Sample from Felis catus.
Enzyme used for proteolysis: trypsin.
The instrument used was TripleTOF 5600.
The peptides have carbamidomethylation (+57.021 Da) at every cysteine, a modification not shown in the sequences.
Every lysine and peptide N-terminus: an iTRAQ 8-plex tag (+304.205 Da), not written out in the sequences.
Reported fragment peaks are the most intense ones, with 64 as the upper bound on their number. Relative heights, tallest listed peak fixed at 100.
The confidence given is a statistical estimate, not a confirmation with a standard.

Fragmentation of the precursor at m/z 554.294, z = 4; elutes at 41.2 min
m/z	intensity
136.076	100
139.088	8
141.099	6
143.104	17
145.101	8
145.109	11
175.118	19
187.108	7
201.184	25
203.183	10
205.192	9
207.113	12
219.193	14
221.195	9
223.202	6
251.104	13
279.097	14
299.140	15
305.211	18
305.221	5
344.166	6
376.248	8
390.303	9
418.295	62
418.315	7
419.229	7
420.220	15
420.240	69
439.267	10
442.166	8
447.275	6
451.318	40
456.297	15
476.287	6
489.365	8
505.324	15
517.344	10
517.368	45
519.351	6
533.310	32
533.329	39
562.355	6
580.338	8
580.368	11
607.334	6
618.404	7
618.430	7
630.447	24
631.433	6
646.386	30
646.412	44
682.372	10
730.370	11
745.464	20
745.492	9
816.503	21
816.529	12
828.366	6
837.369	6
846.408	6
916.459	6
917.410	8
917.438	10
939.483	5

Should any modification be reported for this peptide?
No, none to report.

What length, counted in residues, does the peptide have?
The peptide is 13 residues long.

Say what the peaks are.
y1: 451.318
y2: 580.368
b1: 420.240
b2: 533.329
b3: 646.412
b4: 745.464
b5: 816.503
y2-H2O: 562.355
a2: 505.324
a3: 618.404
imm(Y): 136.076
intact tag: 305.211

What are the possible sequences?
DLLVAYYDVDYEK 0.99